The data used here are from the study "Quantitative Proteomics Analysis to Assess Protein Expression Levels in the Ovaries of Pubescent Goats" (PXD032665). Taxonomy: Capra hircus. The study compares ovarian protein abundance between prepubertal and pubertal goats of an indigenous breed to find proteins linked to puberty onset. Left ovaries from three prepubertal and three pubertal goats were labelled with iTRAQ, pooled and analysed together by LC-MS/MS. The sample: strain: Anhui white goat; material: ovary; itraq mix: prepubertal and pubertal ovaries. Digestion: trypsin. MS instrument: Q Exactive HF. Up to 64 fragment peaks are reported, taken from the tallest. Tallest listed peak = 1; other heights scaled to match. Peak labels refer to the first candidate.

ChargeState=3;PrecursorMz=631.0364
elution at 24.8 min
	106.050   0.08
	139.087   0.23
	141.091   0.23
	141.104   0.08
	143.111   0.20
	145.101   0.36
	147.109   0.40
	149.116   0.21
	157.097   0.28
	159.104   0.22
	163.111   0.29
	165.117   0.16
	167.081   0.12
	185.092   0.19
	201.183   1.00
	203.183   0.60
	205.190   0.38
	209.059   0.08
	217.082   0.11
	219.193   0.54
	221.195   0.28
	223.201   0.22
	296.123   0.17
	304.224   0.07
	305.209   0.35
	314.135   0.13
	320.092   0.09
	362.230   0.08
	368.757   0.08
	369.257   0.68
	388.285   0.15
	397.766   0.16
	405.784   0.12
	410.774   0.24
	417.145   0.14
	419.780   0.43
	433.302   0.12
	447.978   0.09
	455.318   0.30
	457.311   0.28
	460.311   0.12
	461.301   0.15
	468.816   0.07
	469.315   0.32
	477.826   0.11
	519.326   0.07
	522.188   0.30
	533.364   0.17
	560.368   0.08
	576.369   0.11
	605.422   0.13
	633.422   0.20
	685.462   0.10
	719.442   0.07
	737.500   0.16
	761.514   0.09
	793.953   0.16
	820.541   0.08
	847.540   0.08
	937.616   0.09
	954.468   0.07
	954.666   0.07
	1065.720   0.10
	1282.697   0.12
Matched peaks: {"106.050": "y1", "209.059": "y2", "522.188": "y5", "954.468": "y6", "737.500": "b1", "369.257": "b1++", "419.780": "b2++", "937.616": "b3", "469.315": "b3++", "685.462": "b4++", "320.092": "y3-H2O", "820.541": "b2-H2O", "410.774": "b2-H2O++", "460.311": "b3-H2O++", "296.123": "internal PSE-H2O", "314.135": "internal PSE", "633.422": "internal TVK[iTRAQ8plex]", "305.209": "cleaved tag"}
Interpretation: [iTRAQ8plex]-K[iTRAQ8plex]TVK[iTRAQ8plex]PSECS
Posterior probability: 95%
Close rivals: none
Error: -7.3 ppm
Explained intensity: 28%
Cleavages seen: 6 of 8
Precursor neutral mass: 1890.087 Da